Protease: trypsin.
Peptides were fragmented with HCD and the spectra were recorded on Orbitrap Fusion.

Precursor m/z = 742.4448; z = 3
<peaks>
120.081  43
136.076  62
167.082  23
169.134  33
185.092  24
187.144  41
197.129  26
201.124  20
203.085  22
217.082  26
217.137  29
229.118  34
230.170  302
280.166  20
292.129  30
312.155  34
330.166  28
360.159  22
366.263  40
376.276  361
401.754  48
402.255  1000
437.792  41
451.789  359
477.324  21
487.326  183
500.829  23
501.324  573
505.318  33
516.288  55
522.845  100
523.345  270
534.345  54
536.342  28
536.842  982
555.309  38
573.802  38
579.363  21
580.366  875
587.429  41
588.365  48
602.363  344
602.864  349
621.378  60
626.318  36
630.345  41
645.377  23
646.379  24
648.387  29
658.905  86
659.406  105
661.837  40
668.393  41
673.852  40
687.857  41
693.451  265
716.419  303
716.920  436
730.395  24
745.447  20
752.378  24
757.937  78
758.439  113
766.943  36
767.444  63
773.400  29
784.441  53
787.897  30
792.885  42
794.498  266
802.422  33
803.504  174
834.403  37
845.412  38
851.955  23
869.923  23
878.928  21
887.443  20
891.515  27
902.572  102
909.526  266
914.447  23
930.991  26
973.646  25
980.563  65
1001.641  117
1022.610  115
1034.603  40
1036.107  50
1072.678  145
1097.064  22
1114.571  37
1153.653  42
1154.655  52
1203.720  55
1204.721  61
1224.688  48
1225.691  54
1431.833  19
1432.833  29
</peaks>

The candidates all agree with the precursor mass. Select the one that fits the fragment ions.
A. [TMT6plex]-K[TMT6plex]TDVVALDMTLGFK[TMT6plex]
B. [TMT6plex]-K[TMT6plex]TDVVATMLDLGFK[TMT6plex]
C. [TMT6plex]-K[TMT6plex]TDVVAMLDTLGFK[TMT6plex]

Answer: C ([TMT6plex]-K[TMT6plex]TDVVAMLDTLGFK[TMT6plex]). Matching the b and y ions to the spectrum gives 19 for A, 16 for B and 24 for C.

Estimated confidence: high
Peak identities: 376.276 [y(1)]; 523.345 [y(2)]; 580.366 [y(3)]; 693.451 [y(4)]; 794.498 [y(5)]; 909.526 [y(6)]; 1022.610 [y(7)]; 1153.653 [y(8)]; 1224.688 [y(9)]; 587.429 [b(1)]; 803.504 [b(3)]; 402.255 [b(3)^2]; 902.572 [b(4)]; 451.789 [b(4)^2]; 1001.641 [b(5)]; 501.324 [b(5)^2]; 1072.678 [b(6)]; 536.842 [b(6)^2]; 1203.720 [b(7)]; 602.363 [b(7)^2]; 658.905 [b(8)^2]; 1431.833 [b(9)]; 716.419 [b(9)^2]; 766.943 [b(10)^2]; 891.515 [y(6)-18]; 757.937 [b(10)-18^2]; 973.646 [a(5)]; 201.124 [int. LD-28]; 203.085 [int. AM]; 217.082 [int. TD]; 229.118 [int. LD]; 312.155 [int. LDT-18]; 330.166 [int. LDT]; 360.159 [int. MLD]; 120.081 [F immonium]; 230.170 [whole tag]; 602.864 [b(7)^2 isotope]; 659.406 [b(8)^2 isotope]; 716.920 [b(9)^2 isotope]; 758.439 [b(10)-18^2 isotope]; 767.444 [b(10)^2 isotope]; 1154.655 [y(8) isotope]; 1204.721 [b(7) isotope]; 1225.691 [y(9) isotope]; 1432.833 [b(9) isotope]